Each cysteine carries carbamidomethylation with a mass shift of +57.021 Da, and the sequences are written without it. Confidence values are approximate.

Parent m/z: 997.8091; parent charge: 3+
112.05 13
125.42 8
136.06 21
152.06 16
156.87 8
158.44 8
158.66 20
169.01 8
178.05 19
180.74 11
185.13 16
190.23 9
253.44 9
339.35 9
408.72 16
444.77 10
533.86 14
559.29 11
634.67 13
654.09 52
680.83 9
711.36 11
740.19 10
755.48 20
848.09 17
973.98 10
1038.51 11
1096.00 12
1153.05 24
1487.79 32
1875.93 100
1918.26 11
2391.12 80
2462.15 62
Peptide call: LAESEASNDQAPVQMPRDYSEGASGLLR
Assignment confidence: 60%
Other contenders: none
Matched peaks:
112.05 13 ?
125.42 8 ?
136.06 21 ?
152.06 16 ?
156.87 8 ?
158.44 8 ?
158.66 20 ?
169.01 8 ?
178.05 19 ?
180.74 11 ?
185.13 16 b2+
190.23 9 ?
253.44 9 ?
339.35 9 ?
408.72 16 ?
444.77 10 ?
533.86 14 ?
559.29 11 ?
634.67 13 ?
654.09 52 ?
680.83 9 ?
711.36 11 ?
740.19 10 ?
755.48 20 ?
848.09 17 ?
973.98 10 y18++
1038.51 11 ?
1096.00 12 ?
1153.05 24 ?
1487.79 32 ?
1875.93 100 y17+
1918.26 11 ?
2391.12 80 y22+
2462.15 62 y23+

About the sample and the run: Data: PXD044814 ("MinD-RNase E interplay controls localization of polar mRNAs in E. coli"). The biological material was derived from Escherichia coli. Minicells purified and lysed; anti-GFP pull-down of MS2-GFP-bound mRNA-protein complexes; on-bead trypsin digestion, C18 stage tips; nano-UPLC (Easy-nLC1000) 240-min gradient on Q Exactive Plus, HCD; MaxQuant/Perseus analysis. Sample details: strain: chi1488 (minicell-producing); material: minicells (cell poles); extract: anti-GFP pull-down of MS2-GFP-bound RNA, on-bead tryptic digest. Proteolysis was carried out with trypsin. For these measurements the instrument was Q Exactive Plus. Multiply charged fragments may be listed at their singly charged m/z, since the data were charge-deconvoluted.